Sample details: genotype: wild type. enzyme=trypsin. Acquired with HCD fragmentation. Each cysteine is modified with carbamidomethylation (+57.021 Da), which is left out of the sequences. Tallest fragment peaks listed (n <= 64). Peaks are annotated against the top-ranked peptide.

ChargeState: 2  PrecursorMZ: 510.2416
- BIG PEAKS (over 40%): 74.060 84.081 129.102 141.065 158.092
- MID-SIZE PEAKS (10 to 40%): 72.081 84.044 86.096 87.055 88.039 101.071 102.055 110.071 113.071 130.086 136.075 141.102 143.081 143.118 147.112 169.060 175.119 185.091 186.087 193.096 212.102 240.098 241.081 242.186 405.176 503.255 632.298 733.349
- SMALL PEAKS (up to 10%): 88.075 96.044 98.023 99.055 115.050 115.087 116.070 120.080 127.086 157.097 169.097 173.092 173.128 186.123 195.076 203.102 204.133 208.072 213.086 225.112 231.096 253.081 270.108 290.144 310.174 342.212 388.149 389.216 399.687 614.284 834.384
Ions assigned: 175.12 y1+; 290.14 y2+; 389.22 y3+; 503.26 y4+; 632.30 y5+; 733.35 y6+; 834.38 y7+; 186.09 b2+; 614.28 y5-H2O+; 169.06 b2-NH3+; 270.11 b3-NH3+; 87.06 a1+; 158.09 a2+; 72.08 imm(V); 74.06 imm(T); 84.04 imm(E-H2O); 88.04 imm(D); 102.06 imm(E)
Plausible peptides: {"NATTENVDR": "confident"}
Mods: none
Matched intensity: 37%
Precursor neutral mass: 1018.469 Da